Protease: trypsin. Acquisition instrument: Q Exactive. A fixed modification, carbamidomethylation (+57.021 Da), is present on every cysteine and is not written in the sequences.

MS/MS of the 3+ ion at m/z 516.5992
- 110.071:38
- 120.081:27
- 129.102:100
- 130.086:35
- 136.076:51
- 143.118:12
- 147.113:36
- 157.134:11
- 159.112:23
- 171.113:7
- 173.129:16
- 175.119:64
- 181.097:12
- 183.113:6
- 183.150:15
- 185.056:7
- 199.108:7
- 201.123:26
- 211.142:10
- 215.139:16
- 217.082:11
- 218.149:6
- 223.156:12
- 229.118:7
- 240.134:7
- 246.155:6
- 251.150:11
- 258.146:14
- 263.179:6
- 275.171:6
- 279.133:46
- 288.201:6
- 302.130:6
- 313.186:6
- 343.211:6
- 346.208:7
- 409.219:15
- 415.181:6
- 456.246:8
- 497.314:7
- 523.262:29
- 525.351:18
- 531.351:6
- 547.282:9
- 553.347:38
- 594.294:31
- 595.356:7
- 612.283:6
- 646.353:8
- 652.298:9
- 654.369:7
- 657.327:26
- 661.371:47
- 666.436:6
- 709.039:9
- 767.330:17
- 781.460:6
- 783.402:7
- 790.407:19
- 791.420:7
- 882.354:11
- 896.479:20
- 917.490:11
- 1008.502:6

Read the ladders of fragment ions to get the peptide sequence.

Precursor: m/z 516.5992; charge: 3+; neutral mass: 1546.776 Da.

For the y series, read from the C-terminus and start from water plus a proton (19.018):
y1 175.119: +156.101 = R
y2 246.155: +71.036 = A
y3 409.219: +163.064 = Y
y4 523.262: +114.043 = N
y5 652.298: +129.036 = E
y6 767.330: +115.032 = D
y7 882.354: +115.024 = D
Interval from the last y ion to the full peptide (MH+): 665.43 = residues not identified by this step

b ladder, starting at 1.007 for a proton, read from the N-terminus:
b? 343.211: +342.204 = residues not identified by this step
b? 553.347: +210.136 = a gap that fits L/I + P (order open)
b? 666.436: +113.089 = L/I
b? 781.460: +115.024 = D
b? 896.479: +115.019 = D

The steps fix <342.204><210.136>LDDENYAR, where a mass stands for residues that they leave open. L = Leu or Ile.

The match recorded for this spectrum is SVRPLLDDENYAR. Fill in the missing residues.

- SVR: calculated 342.202, observed 342.204
- PL: calculated 210.137, observed 210.136
Whole peptide: calculated 1546.774 Da, measured 1546.776.

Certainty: confident
Peak identities: 136.08 -> Y immonium | 159.11 -> a2 | 175.12 -> y1 | 246.16 -> y2 | 343.21 -> b3 | 409.22 -> y3 | 523.26 -> y4 | 525.35 -> a5 | 553.35 -> b5 | 594.29 -> y10-H2O 2+ | 652.30 -> y5 | 666.44 -> b6 | 767.33 -> y6 | 781.46 -> b7 | 882.35 -> y7 | 896.48 -> b8 | 1008.50 -> b9-NH3